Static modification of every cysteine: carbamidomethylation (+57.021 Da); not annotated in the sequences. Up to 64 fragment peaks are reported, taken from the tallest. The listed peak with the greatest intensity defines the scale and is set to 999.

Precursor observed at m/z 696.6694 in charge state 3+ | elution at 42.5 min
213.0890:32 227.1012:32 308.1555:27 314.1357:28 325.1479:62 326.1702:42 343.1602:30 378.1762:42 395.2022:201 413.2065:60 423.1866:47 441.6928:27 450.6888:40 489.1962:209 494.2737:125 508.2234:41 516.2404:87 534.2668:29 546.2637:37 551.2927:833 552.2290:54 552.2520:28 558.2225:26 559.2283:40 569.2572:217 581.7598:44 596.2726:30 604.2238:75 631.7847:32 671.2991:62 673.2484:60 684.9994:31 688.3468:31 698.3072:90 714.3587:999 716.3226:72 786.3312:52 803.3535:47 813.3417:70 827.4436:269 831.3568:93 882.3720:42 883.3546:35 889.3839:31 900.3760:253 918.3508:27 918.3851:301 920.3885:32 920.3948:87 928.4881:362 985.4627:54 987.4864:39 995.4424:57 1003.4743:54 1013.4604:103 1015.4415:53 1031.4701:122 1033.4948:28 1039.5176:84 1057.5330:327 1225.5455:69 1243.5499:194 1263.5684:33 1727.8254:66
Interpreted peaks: y3 at 395.2022, y4 at 494.2737, y5 at 551.2927, y6 at 714.3587, y7 at 827.4436, y8 at 928.4881, y9 at 1057.5330, b3 at 343.1602, b5 at 569.2572, b6 at 716.3226, b7 at 831.3568, b8 at 918.3851, b9 at 1031.4701, y3-NH3 at 378.1762, y5-NH3 at 534.2668, y9-H2O at 1039.5176, y15-H2O at 1727.8254, b3-H2O at 325.1479, b4-NH3 at 423.1866, b5-NH3 at 552.2290, b6-H2O at 698.3072, b7-H2O at 813.3417, b8-H2O at 900.3760, b9-H2O at 1013.4604, b11-H2O at 1243.5499, a7 at 803.3535, a9 at 1003.4743, DP internal at 213.0890, PE internal at 227.1012, DPEF internal at 489.1962
Top candidate: QVDPEFDSIETLYGVGYR (firm, 99%)
Mods: none
Monoisotopic mass: 2086.9848 Da
Explained intensity: 78%
Bonds covered: 12 of 17
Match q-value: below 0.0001
From protein: Two-component response regulator chvI (chvI, A0A0H3C437)
Organism: Caulobacter vibrioides
Precursor neutral mass: 2086.986 Da

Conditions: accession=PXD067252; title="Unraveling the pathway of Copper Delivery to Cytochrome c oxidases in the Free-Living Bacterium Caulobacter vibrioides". The sample derives from Caulobacter vibrioides NA1000. The sample: strain: NA1000; material: whole cells. Digestion enzyme: trypsin. Spectra were acquired on timsTOF Pro.